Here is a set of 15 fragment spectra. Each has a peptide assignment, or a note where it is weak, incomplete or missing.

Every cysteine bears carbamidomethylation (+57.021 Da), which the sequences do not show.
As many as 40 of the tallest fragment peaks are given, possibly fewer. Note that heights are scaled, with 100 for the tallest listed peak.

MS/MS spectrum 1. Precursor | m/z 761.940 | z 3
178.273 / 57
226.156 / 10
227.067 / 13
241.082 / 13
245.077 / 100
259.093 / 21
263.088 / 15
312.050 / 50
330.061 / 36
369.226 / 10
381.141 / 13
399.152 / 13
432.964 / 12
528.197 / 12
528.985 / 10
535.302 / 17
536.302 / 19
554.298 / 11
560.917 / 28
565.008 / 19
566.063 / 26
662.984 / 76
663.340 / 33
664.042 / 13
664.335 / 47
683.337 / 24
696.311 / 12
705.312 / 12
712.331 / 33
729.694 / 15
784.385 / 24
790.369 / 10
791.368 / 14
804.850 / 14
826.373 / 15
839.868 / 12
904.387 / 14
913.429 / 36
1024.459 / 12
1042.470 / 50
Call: no reliable match

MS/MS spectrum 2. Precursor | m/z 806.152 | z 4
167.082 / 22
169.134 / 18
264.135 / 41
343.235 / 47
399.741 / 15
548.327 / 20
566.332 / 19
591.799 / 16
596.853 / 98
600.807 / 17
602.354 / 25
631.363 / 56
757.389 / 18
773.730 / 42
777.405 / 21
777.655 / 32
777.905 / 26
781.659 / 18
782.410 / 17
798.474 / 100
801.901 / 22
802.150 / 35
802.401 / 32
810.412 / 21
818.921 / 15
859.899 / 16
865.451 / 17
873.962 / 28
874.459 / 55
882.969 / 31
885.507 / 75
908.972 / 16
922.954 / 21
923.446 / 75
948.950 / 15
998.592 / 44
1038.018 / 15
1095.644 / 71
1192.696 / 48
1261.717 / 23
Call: no confident match

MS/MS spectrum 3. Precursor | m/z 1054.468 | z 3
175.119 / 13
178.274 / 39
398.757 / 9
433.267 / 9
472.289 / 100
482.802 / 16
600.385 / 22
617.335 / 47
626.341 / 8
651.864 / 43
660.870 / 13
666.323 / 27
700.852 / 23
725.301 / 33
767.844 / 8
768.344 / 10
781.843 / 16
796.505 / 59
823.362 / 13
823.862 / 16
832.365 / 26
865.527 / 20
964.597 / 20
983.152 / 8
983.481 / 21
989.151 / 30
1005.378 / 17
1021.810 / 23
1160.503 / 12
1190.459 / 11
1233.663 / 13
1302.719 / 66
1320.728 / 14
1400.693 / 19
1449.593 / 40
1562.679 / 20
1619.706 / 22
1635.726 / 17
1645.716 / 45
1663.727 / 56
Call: no confident match

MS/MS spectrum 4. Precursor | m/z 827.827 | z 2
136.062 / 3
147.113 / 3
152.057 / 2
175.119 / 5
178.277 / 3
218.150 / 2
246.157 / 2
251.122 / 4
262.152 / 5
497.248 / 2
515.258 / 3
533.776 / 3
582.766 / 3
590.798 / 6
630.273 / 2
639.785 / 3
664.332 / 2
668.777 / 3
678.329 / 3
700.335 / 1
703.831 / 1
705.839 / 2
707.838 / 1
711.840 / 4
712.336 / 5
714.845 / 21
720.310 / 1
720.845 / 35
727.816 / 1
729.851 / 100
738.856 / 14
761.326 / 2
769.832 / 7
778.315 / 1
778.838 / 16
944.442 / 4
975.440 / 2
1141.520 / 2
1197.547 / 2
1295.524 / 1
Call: unidentified

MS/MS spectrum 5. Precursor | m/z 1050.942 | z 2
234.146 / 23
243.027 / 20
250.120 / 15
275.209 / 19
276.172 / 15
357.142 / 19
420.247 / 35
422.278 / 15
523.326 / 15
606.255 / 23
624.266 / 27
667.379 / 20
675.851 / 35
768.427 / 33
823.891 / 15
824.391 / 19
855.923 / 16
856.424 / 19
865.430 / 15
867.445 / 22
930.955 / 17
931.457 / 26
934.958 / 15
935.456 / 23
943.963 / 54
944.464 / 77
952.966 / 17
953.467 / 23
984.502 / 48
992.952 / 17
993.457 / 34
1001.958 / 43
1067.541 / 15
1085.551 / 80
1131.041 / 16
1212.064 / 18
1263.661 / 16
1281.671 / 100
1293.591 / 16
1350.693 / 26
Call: SAES(ph)PTS(ph)PVTSETGSTFKK
Reliability: 80%
Close rivals: S(ph)AESPTS(ph)PVTSETGSTFKK [15%]
Too few site-determining ions to place the modification firmly.
Identified fragments for the first candidate: 1281.671 [y12]; 1085.551 [y10]; 984.502 [y9]; 1001.958 [p-H3PO4++]; 675.851 [y13-H3PO4++]; 768.427 [y7]; 1350.693 [y13-H3PO4]; 667.379 [y6]; 275.209 [y2]; 824.391 [y15++ M+1]; 357.142 [b4-H3PO4]; 1263.661 [y12-H2O]; 422.278 [y3]; 276.172 [int FK]; 823.891 [y15++]; 1067.541 [y10-H2O]; 523.326 [y4]

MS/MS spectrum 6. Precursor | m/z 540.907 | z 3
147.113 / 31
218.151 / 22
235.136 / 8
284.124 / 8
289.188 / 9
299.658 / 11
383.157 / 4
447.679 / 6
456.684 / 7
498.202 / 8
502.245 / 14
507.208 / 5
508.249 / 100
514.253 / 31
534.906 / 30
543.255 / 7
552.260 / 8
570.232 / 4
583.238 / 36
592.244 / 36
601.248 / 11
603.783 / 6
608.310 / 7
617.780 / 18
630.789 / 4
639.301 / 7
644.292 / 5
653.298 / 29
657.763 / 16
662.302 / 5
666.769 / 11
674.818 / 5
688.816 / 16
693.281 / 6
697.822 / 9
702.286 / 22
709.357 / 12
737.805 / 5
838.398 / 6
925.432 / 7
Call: RSRS(ph)ESETSTMAAK
Reliability: 60%
Close rivals: RS(ph)RSESETSTMAAK [40%]
Too few site-determining ions to place the modification firmly.
Identified fragments for the first candidate: 508.249 [p-H3PO4+++]; 592.244 [b10-H2O++]; 147.113 [y1]; 534.906 [p-H2O+++]; 653.298 [b12-H3PO4++]; 702.286 [b12++]; 218.151 [y2]; 617.780 [b11-H3PO4++]; 688.816 [b13-H3PO4++]; 657.763 [b11-H2O++]; 709.357 [y7]; 299.658 [b5-H3PO4++]; 666.769 [b11++]; 601.248 [b10++]; 289.188 [y3]; 498.202 [b8-H2O++]; 552.260 [b10-H3PO4++]; 284.124 [b4++]; 235.136 [b4-H3PO4++]; 456.684 [b7++]; 925.432 [y9]; 608.310 [y6]; 693.281 [b12-H2O++]; 838.398 [y8]; 447.679 [b7-H2O++]; 737.805 [b13++]; 507.208 [b8++]; 383.157 [b6-H2O++]

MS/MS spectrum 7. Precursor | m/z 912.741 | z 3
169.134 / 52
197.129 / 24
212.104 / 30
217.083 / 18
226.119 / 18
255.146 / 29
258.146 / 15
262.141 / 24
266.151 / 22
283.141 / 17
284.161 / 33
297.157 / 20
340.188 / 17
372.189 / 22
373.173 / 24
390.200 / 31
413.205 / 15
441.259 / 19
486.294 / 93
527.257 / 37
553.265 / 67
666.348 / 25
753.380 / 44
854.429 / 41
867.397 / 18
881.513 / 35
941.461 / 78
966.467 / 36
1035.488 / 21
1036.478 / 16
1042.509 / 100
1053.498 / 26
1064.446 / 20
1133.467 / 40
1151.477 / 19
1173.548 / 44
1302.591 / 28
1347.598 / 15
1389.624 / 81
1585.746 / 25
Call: SGKQGS(ph)PDQVSPVSEMTSTSLYQDK
Reliability: 85%
Close rivals: S(ph)GKQGSPDQVSPVSEMTSTSLYQDK [15%]
Too few site-determining ions to place the modification firmly.
Identified fragments for the first candidate: 1042.509 [y9]; 1389.624 [y12]; 941.461 [y8]; 553.265 [y4]; 169.134 [int PV-CO]; 1173.548 [y10]; 753.380 [y6]; 854.429 [y7]; 1133.467 [b11-H2O]; 527.257 [b6-H3PO4]; 966.467 [b10-H3PO4]; 284.161 [int VSP]; 390.200 [y3]; 255.146 [b3-H2O]; 1302.591 [y11]; 1053.498 [b11-H3PO4]; 1585.746 [y14]; 666.348 [y5]; 197.129 [int PV]; 373.173 [y3-NH3]; 262.141 [y2]; 266.151 [int VSP-H2O]; 372.189 [y3-H2O]; 1064.446 [b10]; 1151.477 [b11]; 217.083 [int SE]; 867.397 [b9-H3PO4]; 413.205 [int PVSE]; 1347.598 [b13]

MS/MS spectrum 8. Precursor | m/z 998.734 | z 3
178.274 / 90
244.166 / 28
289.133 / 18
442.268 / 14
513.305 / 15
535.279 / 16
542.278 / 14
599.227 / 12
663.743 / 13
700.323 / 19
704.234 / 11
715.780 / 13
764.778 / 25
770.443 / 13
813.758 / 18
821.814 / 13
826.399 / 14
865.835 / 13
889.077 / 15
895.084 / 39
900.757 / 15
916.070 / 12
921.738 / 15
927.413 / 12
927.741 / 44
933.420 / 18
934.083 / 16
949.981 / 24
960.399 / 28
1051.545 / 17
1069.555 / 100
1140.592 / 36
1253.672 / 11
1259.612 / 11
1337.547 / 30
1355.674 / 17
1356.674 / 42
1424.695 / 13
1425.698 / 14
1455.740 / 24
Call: unknown

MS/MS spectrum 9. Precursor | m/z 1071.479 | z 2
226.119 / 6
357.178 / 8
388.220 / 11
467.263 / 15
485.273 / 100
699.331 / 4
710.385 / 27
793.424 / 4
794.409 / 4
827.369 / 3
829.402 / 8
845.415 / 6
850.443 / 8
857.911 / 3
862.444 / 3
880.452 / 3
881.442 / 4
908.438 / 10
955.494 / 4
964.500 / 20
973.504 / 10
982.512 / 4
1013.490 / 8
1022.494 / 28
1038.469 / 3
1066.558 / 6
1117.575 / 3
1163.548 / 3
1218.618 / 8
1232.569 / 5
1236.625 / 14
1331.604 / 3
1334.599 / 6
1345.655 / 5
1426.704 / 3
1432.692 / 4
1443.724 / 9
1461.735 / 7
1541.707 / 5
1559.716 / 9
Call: LDTGPQSLS(ph)GKST(ph)PQPPSGK
Reliability: 85%
Close rivals: LDTGPQSLS(ph)GKS(ph)TPQPPSGK [15%]
Too few site-determining ions to place the modification firmly.
Identified fragments for the first candidate: 485.273 [y5]; 1022.494 [p-H3PO4++]; 710.385 [y7]; 467.263 [y5-H2O]; 388.220 [y4]; 908.438 [y18-H3PO4++]; 1559.716 [b15-H3PO4]; 829.402 [y16-H3PO4++]; 1066.558 [b11-H3PO4]; 226.119 [int PQ]; 1334.599 [b13-H3PO4]; 1345.655 [y13-H3PO4]; 1232.569 [y12-H3PO4]; 794.409 [b8-H2O]; 1432.692 [y14-H3PO4]; 793.424 [y8-H3PO4]; 881.442 [b9-H3PO4]; 699.331 [b7]; 1163.548 [y11]; 880.452 [y9-H3PO4]; 857.911 [y17-H3PO4++]

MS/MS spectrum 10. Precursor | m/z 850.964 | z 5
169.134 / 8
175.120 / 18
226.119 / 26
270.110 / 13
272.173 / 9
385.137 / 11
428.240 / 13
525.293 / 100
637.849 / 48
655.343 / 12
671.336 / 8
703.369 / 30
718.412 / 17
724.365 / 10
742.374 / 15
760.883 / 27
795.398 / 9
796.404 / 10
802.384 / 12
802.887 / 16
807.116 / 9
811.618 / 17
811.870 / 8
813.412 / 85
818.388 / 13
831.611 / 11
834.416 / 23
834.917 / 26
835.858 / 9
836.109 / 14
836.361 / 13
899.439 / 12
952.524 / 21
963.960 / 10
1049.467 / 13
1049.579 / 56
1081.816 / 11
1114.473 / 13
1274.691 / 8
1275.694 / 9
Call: no peptide assigned

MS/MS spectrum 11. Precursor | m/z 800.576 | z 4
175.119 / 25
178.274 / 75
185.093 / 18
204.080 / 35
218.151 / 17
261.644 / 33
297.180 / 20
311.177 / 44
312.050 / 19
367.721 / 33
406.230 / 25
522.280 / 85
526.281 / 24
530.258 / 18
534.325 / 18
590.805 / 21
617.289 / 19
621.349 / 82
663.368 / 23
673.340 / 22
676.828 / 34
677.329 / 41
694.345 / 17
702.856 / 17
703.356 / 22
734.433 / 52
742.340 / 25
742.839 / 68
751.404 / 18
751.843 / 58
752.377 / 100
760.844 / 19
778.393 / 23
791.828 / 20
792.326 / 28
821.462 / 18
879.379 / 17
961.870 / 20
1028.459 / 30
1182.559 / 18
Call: KQQHVISTEEGDMMETNS(ph)T(ph)DDEKSTAK
Reliability: 40%
Close rivals: KQQHVISTEEGDMMET(ph)NS(ph)TDDEKSTAK [35%]; KQQHVISTEEGDMMET(ph)NST(ph)DDEKSTAK [20%]
Too few site-determining ions to place the modification firmly.
Identified fragments for the first candidate: 522.280 [b4]; 621.349 [b5]; 734.433 [b6]; 311.177 [b5++]; 677.329 [b12++ M+1]; 676.828 [b12++]; 261.644 [b4++]; 367.721 [b6++]; 406.230 [y4]; 742.340 [b13++]; 526.281 [b9++]; 778.393 [y7]; 663.368 [y6]; 590.805 [b10++]; 821.462 [b7]; 534.325 [y5]; 218.151 [y2]

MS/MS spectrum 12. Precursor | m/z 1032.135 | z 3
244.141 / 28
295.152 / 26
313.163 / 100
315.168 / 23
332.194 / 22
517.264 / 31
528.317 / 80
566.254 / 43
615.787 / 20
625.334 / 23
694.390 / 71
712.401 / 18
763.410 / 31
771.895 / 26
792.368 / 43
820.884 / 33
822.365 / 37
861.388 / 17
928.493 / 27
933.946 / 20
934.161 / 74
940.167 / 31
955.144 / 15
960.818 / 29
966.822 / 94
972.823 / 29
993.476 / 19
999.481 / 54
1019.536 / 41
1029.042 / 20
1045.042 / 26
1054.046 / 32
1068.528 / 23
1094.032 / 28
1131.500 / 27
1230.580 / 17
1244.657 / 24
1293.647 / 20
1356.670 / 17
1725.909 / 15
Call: unassigned

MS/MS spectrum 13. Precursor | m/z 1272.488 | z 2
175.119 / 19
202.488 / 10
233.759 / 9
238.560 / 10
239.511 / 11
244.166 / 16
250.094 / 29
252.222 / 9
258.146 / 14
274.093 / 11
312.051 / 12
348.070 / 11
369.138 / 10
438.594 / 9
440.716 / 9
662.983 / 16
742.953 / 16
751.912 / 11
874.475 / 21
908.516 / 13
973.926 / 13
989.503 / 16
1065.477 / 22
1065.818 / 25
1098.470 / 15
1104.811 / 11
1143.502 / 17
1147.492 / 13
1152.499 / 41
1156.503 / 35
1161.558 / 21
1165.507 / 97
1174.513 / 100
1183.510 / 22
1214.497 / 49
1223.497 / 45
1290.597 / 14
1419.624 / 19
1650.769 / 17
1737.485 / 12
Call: unidentified

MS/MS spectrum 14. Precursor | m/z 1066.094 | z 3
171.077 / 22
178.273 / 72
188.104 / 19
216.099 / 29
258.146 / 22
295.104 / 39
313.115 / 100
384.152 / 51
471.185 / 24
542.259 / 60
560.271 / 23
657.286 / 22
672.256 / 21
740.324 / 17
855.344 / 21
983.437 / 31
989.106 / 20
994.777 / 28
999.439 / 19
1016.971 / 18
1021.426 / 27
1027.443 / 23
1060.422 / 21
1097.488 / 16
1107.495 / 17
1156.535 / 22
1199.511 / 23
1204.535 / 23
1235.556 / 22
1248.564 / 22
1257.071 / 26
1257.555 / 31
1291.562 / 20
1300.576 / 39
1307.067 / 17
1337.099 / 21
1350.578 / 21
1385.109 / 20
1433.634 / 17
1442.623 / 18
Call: unknown

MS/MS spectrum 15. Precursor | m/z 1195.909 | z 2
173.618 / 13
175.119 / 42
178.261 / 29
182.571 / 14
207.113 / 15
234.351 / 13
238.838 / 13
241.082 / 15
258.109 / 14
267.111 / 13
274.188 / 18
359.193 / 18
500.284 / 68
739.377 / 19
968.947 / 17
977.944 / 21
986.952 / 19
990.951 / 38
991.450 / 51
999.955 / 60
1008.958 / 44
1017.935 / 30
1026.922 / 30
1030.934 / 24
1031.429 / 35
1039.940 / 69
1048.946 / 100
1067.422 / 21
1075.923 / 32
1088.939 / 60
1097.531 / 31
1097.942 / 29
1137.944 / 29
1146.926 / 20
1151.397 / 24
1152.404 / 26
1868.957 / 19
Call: not identified

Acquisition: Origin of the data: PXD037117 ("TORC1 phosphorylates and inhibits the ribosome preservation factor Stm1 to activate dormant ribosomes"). Species in the dataset: Saccharomyces cerevisiae and Homo sapiens. The mass spectrometer was Orbitrap Fusion Lumos.